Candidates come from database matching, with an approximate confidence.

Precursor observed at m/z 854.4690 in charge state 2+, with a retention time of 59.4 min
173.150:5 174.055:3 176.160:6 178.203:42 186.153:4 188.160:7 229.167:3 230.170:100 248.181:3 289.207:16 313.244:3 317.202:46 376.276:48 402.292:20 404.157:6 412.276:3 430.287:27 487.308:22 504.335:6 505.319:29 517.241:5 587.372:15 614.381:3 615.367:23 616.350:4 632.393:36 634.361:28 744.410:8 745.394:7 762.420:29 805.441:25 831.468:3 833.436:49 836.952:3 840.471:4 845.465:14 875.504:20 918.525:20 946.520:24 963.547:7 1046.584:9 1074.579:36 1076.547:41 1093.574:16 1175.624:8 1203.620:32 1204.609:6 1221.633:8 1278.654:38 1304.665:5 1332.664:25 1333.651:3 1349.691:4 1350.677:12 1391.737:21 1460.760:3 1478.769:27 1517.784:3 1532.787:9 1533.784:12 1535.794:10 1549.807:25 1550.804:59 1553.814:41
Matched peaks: 376.276 y1, 505.319 y2, 634.361 y3, 762.420 y4, 875.504 y5, 1093.574 y6, 1221.633 y7, 1278.654 y8, 1391.737 y9, 317.202 b1, 430.287 b2, 487.308 b3, 615.367 b4, 833.436 b5, 946.520 b6, 1074.579 b7, 1203.620 b8, 1332.664 b9, 616.350 y3-H2O, 744.410 y4-H2O, 745.394 y4-NH3, 1076.547 y6-NH3, 1204.609 y7-NH3, 412.276 b2-H2O, 289.207 a1, 402.292 a2, 587.372 a4, 805.441 a5, 918.525 a6, 1046.584 a7, 1175.624 a8, 1304.665 a9, 845.465 parent-H2O++, 404.157 int GQW(+31.99), 517.241 int LGQW(+31.99), 230.170 cleaved tag
Top candidate: (+229.16)-SLGQW(+31.99)LQEEK(+229.16) - probable
Modifications: a TMT 6/10/11-plex tag on the N-terminus, dioxidation on W5 and a TMT 6/10/11-plex tag on K10
Elemental formula: C70[13C]8H124N16[15N]2O24
Mass error: -0.6 ppm
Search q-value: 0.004
Protein: Carbamoyl-phosphate synthase [ammonia], mitochondrial (Cps1, Q8C196)
Protein positions: 148-157
Species: Mus musculus
Order taken from the database: none

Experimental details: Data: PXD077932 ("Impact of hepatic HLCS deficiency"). The biological source of the sample is Mus musculus. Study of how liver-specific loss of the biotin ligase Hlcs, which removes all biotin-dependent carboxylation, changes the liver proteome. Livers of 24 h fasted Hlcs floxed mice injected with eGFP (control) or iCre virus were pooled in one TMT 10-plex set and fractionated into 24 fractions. The protease used was trypsin. Acquisition details: instrument Orbitrap Fusion Lumos, fragmentation HCD.